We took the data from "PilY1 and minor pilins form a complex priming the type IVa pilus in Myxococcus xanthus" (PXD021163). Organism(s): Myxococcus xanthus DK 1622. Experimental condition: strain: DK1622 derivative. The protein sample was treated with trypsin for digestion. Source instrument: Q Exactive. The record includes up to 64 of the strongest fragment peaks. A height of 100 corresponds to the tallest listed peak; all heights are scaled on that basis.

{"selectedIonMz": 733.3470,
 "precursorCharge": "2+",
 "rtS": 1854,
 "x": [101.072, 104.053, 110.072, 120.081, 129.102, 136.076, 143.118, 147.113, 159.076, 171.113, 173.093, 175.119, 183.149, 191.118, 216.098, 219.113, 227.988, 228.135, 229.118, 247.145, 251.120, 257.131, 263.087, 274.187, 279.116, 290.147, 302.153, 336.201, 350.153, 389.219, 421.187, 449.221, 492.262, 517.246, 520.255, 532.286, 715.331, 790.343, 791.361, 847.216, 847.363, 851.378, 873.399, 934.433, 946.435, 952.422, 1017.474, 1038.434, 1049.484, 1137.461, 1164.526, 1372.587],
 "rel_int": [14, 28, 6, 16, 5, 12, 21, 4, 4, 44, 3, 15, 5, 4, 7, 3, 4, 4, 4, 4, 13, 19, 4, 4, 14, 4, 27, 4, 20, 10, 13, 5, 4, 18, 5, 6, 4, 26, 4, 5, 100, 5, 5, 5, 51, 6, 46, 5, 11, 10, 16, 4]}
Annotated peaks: {"y9": 847.363, "y10": 946.435, "y11": 1017.474, "b2": 171.113, "Imm-M": 104.053, "b3": 302.153, "y8": 790.343, "a2": 143.118, "int. MFA": 350.153, "y5": 517.246, "y12": 1164.526, "Imm-F": 120.081, "y1": 175.119, "int. MF": 279.116, "int. MF-CO": 251.120, "int. GGT": 216.098, "b5": 520.255, "b4": 449.221, "int. FA-CO": 191.118, "int. GT": 159.076, "a5": 492.262, "int. AVG": 228.135, "int. FA": 219.113}
Peptide matches: {"AVMFAVGGTDNGGNR": "almost certain"}
Modifications: none | Monoisotopic mass: 1464.6780 Da | Bond coverage: 8 of 14 | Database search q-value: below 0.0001 | Observed mass: 1464.679 Da | Order not shown by the fragments: A1-V2, G8-D10, N11-N14